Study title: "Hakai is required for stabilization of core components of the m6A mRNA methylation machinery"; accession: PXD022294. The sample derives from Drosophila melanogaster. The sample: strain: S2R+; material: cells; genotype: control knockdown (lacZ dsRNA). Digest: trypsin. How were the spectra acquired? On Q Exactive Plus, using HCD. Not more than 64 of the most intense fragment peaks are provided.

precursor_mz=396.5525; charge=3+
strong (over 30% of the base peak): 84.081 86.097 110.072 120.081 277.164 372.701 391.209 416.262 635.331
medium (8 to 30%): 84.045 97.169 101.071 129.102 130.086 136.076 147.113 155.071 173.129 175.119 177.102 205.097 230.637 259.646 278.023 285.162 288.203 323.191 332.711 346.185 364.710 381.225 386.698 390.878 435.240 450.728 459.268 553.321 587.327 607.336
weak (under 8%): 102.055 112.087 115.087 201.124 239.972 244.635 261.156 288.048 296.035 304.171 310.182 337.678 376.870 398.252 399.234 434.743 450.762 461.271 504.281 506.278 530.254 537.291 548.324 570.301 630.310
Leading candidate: YRAPFHQLR
ID confidence: firm, 99%
Modifications: none
Chemical formula: C55H82N18O12
Error: -0.2 ppm
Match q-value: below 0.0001
Source protein: Chromatin-remodeling complex ATPase chain Iswi (Iswi, Q24368)
Location: 883-891
Taxon: Drosophila melanogaster
Peak assignments: immonium Q-NH3 = 84.045, immonium L/I = 86.097, immonium Q = 101.071, immonium H = 110.072, immonium R-NH3 = 112.087, immonium F = 120.081, immonium Y = 136.076, y1 = 175.119, b4++ = 244.635, y4++ = 277.164, y2 = 288.203, b6++ = 386.698, parent-NH3+++ = 390.878, b3 = 391.209, y3-H2O = 398.252, y3-NH3 = 399.234, y3 = 416.262, y7++ = 434.743, b7++ = 450.728, y8-NH3++ = 504.281, y4 = 553.321, a5 = 607.336, b5 = 635.331